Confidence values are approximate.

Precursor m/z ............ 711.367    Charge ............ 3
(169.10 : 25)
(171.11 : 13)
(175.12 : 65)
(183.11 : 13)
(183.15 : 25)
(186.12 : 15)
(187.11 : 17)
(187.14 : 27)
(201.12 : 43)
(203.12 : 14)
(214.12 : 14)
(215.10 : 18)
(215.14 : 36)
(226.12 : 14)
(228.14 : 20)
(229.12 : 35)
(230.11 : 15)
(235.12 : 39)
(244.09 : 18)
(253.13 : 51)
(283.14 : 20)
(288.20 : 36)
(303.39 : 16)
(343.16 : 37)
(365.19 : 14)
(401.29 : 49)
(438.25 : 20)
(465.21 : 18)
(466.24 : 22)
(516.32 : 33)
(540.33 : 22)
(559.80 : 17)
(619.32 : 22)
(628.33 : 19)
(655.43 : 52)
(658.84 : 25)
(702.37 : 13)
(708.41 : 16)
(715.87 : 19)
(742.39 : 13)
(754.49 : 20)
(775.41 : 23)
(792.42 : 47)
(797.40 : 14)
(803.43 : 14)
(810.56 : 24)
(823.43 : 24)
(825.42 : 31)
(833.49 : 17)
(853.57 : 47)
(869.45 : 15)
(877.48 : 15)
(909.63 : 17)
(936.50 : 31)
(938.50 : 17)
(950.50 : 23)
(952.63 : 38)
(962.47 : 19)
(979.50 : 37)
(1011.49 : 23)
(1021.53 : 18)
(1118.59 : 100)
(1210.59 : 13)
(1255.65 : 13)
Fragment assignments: 175.12 y1+ +R, 288.20 y2+ +I, 401.29 y3+ +L, 516.32 y4+ +D, 803.43 y7+ +TAD, 950.50 y8+ +F, 1021.53 y9+ +A, 1118.59 y10+ +P, 559.80 y10++, 1255.65 y11+ +H, 628.33 y11++, 792.42 y15++, 215.10 b2+ +VD, 715.87 b13++, 979.50 b18++, 619.32 y11-H2O++, 869.45 y16-NH3++, 187.11 a2+, 228.14 int GAV, 230.11 int TGA, 365.19 int GAVH
Proposed peptide: VDYK(+43.01)TGAVHPAFTADDLIR
ID confidence: fairly confident
Not ruled out: n/a
PTMs: carbamylation on K4
Chemical formula: C95H146N26O30
Theoretical neutral mass: 2131.0698 Da
Share of listed intensity explained: 37%
Bonds covered: 12 of 18
Taxon: Methanococcus maripaludis
Observed mass: 2131.079 Da
Order taken from the database: V1-D2, Y3-K4, T5-V8, A14-D15

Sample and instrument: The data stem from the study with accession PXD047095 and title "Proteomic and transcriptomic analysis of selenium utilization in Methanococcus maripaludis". organism=Methanococcus maripaludis. For digestion, trypsin was used. Spectra from Q Exactive, fragmentation method HCD.